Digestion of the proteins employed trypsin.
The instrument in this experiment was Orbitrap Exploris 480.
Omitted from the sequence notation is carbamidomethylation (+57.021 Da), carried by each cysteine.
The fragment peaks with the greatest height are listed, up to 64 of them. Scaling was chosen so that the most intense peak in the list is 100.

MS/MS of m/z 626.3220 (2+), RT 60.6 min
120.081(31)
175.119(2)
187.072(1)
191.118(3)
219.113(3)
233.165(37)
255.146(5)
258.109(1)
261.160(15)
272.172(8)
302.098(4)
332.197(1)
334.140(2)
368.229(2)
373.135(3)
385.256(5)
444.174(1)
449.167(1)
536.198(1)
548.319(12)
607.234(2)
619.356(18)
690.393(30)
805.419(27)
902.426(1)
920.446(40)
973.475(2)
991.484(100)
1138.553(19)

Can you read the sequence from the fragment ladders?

At charge 2+, a precursor m/z of 626.3220 gives a neutral mass of 1250.629 Da.

y ions, from the C-terminus, starting at water plus a proton (19.018):
y1 175.119: +156.101 = R
y2 272.172: +97.053 = P
y3 385.256: +113.084 = L/I
y4 548.319: +163.063 = Y
y5 619.356: +71.037 = A
y6 690.393: +71.037 = A
y7 805.419: +115.026 = D
y8 920.446: +115.027 = D
y9 991.484: +71.038 = A
y10 1138.553: +147.069 = F
What is left from the last y ion to MH+: 113.08 = L/I

Starting from a proton (1.007), the b series reads from the N-terminus:
b2 261.160: +260.153 = possibly F + L/I
b3 332.197: +71.037 = A

Record: peptide LFADDAAYLPR, matched; mass 1250.630 Da, calculated. The mass differences alone cannot distinguish L from I.

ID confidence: 99%
Peaks accounted for: y9+ at 991.484; y8+ at 920.446; a2+ at 233.165; F immonium at 120.081; y6+ at 690.393; y7+ at 805.419; y10+ at 1138.553; y5+ at 619.356; b2+ at 261.160; y4+ at 548.319; y2+ at 272.172; y3+ at 385.256; y2-NH3+ at 255.146; int ADD at 302.098; int FA-CO at 191.118; int ADDA at 373.135; int FA at 219.113; y1+ at 175.119; int FAD at 334.140; y9-H2O+ at 973.475; y3-NH3+ at 368.229; b3+ at 332.197; int AD at 187.072; int FADD at 449.167; int DAA at 258.109